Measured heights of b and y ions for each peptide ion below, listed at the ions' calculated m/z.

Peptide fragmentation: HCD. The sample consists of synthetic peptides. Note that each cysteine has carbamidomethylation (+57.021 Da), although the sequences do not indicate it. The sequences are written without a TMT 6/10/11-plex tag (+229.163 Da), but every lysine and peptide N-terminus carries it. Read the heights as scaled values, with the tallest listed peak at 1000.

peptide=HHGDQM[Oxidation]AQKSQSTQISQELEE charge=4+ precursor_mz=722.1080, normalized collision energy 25
148.0604|240 <y(1)>
277.1030|200 <y(2)>
390.1871|80 <y(3)>
574.9631|80 <b(11)+++>
637.6563|40 <b(13)+++>
680.3425|400 <b(14)+++>
718.0372|520 <b(15)+++>
747.0479|240 <b(16)+++>
789.7340|200 <b(17)+++>
832.7482|1000 <b(18)+++>
861.9409|40 <b(11)++>
870.4429|240 <b(19)+++>
913.4571|120 <b(20)+++>
1076.5521|40 <b(15)++>

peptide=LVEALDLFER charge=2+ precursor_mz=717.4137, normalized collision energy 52
175.1190|1000 <y(1)>
304.1616|130 <y(2)>
343.2543|870 <b(1)>
442.3227|420 <b(2)>
451.2299|80 <y(3)>
564.3140|450 <y(4)>
571.3653|860 <b(3)>
642.4024|460 <b(4)>
679.3409|30 <y(5)>
755.4865|90 <b(5)>
792.4250|10 <y(6)>
863.4622|40 <y(7)>
870.5134|330 <b(6)>
992.5048|10 <y(8)>

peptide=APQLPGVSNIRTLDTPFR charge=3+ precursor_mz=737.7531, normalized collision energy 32
175.1190|154 <y(1)>
301.2073|500 <b(1)>
419.2401|38 <y(3)>
520.2878|1000 <y(4)>
526.3187|77 <b(3)>
639.4027|154 <b(4)>
681.9064|38 <b(11)++>
732.4302|115 <b(12)++>
786.9283|115 <y(14)++>
846.4857|961 <b(14)++>
897.0096|77 <b(15)++>
956.0260|346 <y(17)++>
1019.0701|38 <b(17)++>

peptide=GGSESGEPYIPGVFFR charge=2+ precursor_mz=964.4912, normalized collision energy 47
175.1190|630 <y(1)>
287.1917|240 <b(1)>
322.1874|130 <y(2)>
344.2131|210 <b(2)>
431.2452|260 <b(3)>
469.2558|100 <y(3)>
560.2878|460 <b(4)>
568.3242|30 <y(4)>
625.3456|50 <y(5)>
647.3198|330 <b(5)>
704.3412|500 <b(6)>
722.3984|350 <y(6)>
833.3839|1000 <b(7)>
835.4825|40 <y(7)>
930.4366|180 <b(8)>
998.5458|20 <y(8)>
1093.4999|90 <b(9)>
1095.5986|180 <y(9)>
1206.5840|20 <b(10)>
1224.6411|10 <y(10)>
1281.6626|10 <y(11)>
1368.6947|20 <y(12)>

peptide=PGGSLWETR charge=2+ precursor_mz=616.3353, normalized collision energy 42
175.1190|560 <y(1)>
276.1666|1000 <y(2)>
405.2092|40 <y(3)>
441.2659|80 <b(3)>
528.2979|330 <b(4)>
591.2885|40 <y(4)>
641.3820|300 <b(5)>
704.3726|20 <y(5)>
791.4046|10 <y(6)>
827.4613|100 <b(6)>
848.4261|20 <y(7)>
905.4476|50 <y(8)>
956.5039|70 <b(7)>

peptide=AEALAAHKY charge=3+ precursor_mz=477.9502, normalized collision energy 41
182.0812|10 <y(1)>
301.2073|110 <b(1)>
338.7026|100 <y(3)++>
374.2212|20 <y(4)++>
430.2499|540 <b(2)>
501.2870|1000 <b(3)>
539.3391|610 <y(2)>
614.3711|830 <b(4)>
676.3979|150 <y(3)>
685.4082|650 <b(5)>
747.4351|70 <y(4)>
756.4453|230 <b(6)>
818.4722|50 <y(5)>
931.5563|10 <y(6)>

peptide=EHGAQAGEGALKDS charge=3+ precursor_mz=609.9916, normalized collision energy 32
221.0768|20 <y(2)>
277.1502|110 <b(3)++>
312.6688|130 <b(4)++>
376.6981|1000 <b(5)++>
412.2166|540 <b(6)++>
440.7274|410 <b(7)++>
496.2717|70 <b(2)>
505.2487|420 <b(8)++>
533.7594|580 <b(9)++>
553.2932|100 <b(3)>
569.2780|310 <b(10)++>
578.3347|390 <y(3)>
624.3303|260 <b(4)>
625.8200|40 <b(11)++>
691.4188|360 <y(4)>
752.3889|150 <b(5)>
762.4559|160 <y(5)>
819.4774|390 <y(6)>
823.4260|80 <b(6)>
880.4474|60 <b(7)>
948.5200|70 <y(7)>
1005.5414|230 <y(8)>
1009.4901|60 <b(8)>
1076.5785|130 <y(9)>

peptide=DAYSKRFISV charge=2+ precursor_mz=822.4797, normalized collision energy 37
345.1971|320 <b(1)>
416.2343|120 <b(2)>
489.8185|20 <y(6)++>
512.2974|20 <b(5)++>
533.3345|20 <y(7)++>
579.2976|100 <b(3)>
590.3480|200 <b(6)++>
614.8662|30 <y(8)++>
621.3719|60 <y(5)>
650.3848|1000 <y(9)++>
663.8821|100 <b(7)++>
666.3297|20 <b(4)>
720.4242|170 <b(8)++>
763.9402|190 <b(9)++>
1023.5875|20 <b(5)>
1065.6617|50 <y(7)>
1228.7251|40 <y(8)>
1299.7622|220 <y(9)>

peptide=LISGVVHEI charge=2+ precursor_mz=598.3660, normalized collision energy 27
132.1019|10 <y(1)>
261.1445|10 <y(2)>
343.2543|20 <b(1)>
398.2034|300 <y(3)>
456.3383|10 <b(2)>
468.2974|690 <b(7)++>
497.2718|40 <y(4)>
532.8187|1000 <b(8)++>
600.3918|30 <b(4)>
699.4603|180 <b(5)>
798.5287|540 <b(6)>
935.5876|40 <b(7)>

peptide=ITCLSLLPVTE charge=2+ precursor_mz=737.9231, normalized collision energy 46
148.0604|330 <y(1)>
249.1081|530 <y(2)>
343.2543|500 <b(1)>
348.1765|20 <y(3)>
444.3019|360 <b(2)>
445.2293|50 <y(4)>
604.3326|850 <b(3)>
717.4167|580 <b(4)>
804.4487|1000 <b(5)>
871.5135|50 <y(8)>
917.5328|170 <b(6)>
1030.6168|30 <b(7)>